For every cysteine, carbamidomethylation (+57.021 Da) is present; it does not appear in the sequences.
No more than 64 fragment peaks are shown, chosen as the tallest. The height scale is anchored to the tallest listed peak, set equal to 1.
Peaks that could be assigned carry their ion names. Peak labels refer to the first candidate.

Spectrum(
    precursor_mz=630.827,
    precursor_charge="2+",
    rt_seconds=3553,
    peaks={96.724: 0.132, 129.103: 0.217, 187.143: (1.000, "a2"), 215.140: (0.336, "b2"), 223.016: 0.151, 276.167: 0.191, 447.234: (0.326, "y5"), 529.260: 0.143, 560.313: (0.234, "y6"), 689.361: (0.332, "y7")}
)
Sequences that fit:
- TLEDLELGASGR	0.90
Modified residues: none; Theoretical neutral mass: 1259.6357 Da; Bond coverage: 4 of 11; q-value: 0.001; Protein match: Cysteine--tRNA ligase (cysS, Q97S25); Residues: 158-169; Order taken from the database: T1-L2, E3-L5, G8-R12

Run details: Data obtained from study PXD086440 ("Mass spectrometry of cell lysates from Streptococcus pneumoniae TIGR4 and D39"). The study's record names Streptococcus pneumoniae TIGR4 and Streptococcus pneumoniae D39. Sample conditions: strain: D39; genotype: wild type; material: cell lysate; extract: size-exclusion fractions 4-5, >10 kDa, SDS-PAGE band. The proteins underwent trypsin digestion. For these measurements the instrument was Q Exactive HF.